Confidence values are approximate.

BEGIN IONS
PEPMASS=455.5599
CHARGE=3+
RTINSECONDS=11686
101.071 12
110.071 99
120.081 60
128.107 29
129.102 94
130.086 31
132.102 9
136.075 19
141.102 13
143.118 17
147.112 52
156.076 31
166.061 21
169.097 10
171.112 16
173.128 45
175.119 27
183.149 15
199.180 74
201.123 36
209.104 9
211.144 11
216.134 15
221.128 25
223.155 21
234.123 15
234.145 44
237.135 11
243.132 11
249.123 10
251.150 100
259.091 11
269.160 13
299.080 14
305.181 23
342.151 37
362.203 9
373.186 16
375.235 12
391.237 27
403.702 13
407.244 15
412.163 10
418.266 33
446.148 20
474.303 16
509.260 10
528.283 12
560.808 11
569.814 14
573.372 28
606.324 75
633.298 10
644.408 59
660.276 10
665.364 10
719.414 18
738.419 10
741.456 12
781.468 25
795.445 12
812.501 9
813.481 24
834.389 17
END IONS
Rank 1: VTFC(cm)HLPFQSK [firm]
Mods: carboxymethylation on C4
Calculated monoisotopic mass: 1363.6595 Da
Precursor error: -1.2 ppm
Intensity explained: 40%
Bonds covered: 7 of 10
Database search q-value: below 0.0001
Fragment assignments: Q immonium at 101.07, H immonium at 110.07, F immonium at 120.08, y1-H2O at 129.10, y1-NH3 at 130.09, y1 at 147.11, a2 at 173.13, b2 at 201.12, y2-H2O at 216.13, y2 at 234.15, y3 at 362.20, int(PFQ) at 373.19, int(C(cm)HL) at 412.16, int(FC(cm)H) at 446.15, y5 at 606.32, y10 2+ at 633.30, y6 at 719.41
Likely co-fragmented peptide: LIEEVHAVVTVR (3+), giving y1 at 175.12, y3 at 375.24, y4 at 474.30, y5 at 573.37, y6 at 644.41, y7 at 781.47

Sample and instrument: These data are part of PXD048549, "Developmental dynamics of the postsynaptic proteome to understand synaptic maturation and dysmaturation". The study's record names Callithrix jacchus and Mus musculus. Conditions of this sample: health: normal; time: adult; extract: postsynaptic density fraction. The digesting enzyme was trypsin. Which instrument and fragmentation? Q Exactive HF-X and HCD.